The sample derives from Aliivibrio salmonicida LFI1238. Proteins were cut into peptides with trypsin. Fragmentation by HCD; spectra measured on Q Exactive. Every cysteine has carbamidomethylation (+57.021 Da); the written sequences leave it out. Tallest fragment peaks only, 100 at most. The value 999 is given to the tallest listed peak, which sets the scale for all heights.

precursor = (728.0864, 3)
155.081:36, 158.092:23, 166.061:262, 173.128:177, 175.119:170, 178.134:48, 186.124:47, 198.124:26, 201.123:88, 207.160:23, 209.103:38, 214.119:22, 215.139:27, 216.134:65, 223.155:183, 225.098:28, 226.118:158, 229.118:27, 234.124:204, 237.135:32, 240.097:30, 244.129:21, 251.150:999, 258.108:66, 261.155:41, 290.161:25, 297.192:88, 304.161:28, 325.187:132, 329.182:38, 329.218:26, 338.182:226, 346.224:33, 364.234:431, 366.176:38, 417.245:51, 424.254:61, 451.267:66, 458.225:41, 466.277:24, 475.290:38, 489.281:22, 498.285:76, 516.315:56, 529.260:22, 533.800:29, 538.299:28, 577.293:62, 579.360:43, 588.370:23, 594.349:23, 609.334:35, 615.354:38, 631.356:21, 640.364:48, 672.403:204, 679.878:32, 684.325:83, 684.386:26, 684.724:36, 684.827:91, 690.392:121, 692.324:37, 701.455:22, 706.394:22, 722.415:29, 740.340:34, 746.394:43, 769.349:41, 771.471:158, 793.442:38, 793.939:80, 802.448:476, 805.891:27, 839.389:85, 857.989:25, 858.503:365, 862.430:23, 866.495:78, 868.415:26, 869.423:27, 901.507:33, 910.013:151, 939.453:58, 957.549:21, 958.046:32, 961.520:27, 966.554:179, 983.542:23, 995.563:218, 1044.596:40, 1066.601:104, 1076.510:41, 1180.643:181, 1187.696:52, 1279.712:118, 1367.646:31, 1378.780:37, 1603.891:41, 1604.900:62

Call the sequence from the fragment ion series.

The precursor at m/z 728.0864, charge 3+, has a neutral mass of 2181.237 Da.

Start at 19.018 (water plus a proton) and follow the y series from the C-terminus:
y1 175.119: +156.101 = R
y2 304.161: +129.042 = E
y3 417.245: +113.084 = L/I
y4 516.315: +99.070 = V
y 672.403: +156.088 = tentatively R, or G + V, order unknown
y 771.471: +99.068 = V
y 858.503: +87.032 = S
y 995.563: +137.060 = H
y 1066.601: +71.038 = A
y 1180.643: +114.042 = N
y 1279.712: +99.069 = V
y 1378.780: +99.068 = V
y 1603.891: +225.111 = tentatively P + Q, order unknown
Difference between MH+ and the last y ion: 578.35 = a gap, left open

b series, read from the N-terminus, beginning at a proton (1.007):
b2 251.150: +250.143 = tentatively H + L/I, order unknown
b3 364.234: +113.084 = L/I
b4 451.267: +87.033 = S
b5 579.360: +128.093 = K
b 1187.696: +608.336 = a gap, left open

These singly charged ions give only part of the sequence: (250.143 Da)LSK(225.111 Da)VVNAHSV(156.088 Da)VLER. I and L are not distinguished.

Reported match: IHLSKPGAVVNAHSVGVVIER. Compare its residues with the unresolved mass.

Gap 250.143 -> IH (250.143)
Gap 225.111 -> PGA (225.111)
Gap 156.088 -> GV (156.090)
Total: 2181.238 Da calculated, 2181.237 Da from the precursor.

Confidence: confident, 99%
Peak labels: 155.081 = internal-PG, 158.092 = y1-NH3+, 175.119 = y1+, 186.124 = internal-VN-CO, 198.124 = internal-SK-H2O, 209.103 = internal-AH, 214.119 = internal-VN, 216.134 = internal-SK, 223.155 = a2+, 225.098 = internal-HS, 226.118 = internal-PGA, 244.129 = internal-SVG, 251.150 = b2+, 304.161 = y2+, 325.187 = internal-PGAV, 329.218 = internal-LSK, 346.224 = b3-H2O+, 364.234 = b3+, 417.245 = y3+, 424.254 = internal-PGAVV, 451.267 = b4+, 466.277 = internal-HLSK, 489.281 = y9-H2O++, 498.285 = y9++, 516.315 = y4+, 533.800 = y10++, 538.299 = internal-PGAVVN, 579.360 = b5+, 594.349 = b12++, 631.356 = y12-H2O++, 640.364 = y12++, 672.403 = y6+, 690.392 = y20+++, 706.394 = b14++, 722.415 = parent-NH3+++, 771.471 = y7+, 793.442 = y16-H2O++, 793.939 = y16-NH3++, 802.448 = y16++, 857.989 = y17-NH3++, 858.503 = y8+, 866.495 = y17++, 901.507 = y18-NH3++, 910.013 = y18++, 957.549 = y19-H2O++, 958.046 = y19-NH3++, 966.554 = y19++, 995.563 = y9+, 1066.601 = y10+, 1180.643 = y11+, 1187.696 = b12+, 1279.712 = y12+, 1378.780 = y13+, 1603.891 = y16+, 1604.900 = y16+ 13C
Likely interfering peptide: SIQEIIEPGHHAVATSGDYR [z=3] - 201.123 = b2+, 329.182 = b3+, 338.182 = y2+, 458.225 = b4+, 769.349 = y7+, 868.415 = y8+, 939.453 = y9+, 1076.510 = y10+, 1367.646 = y13+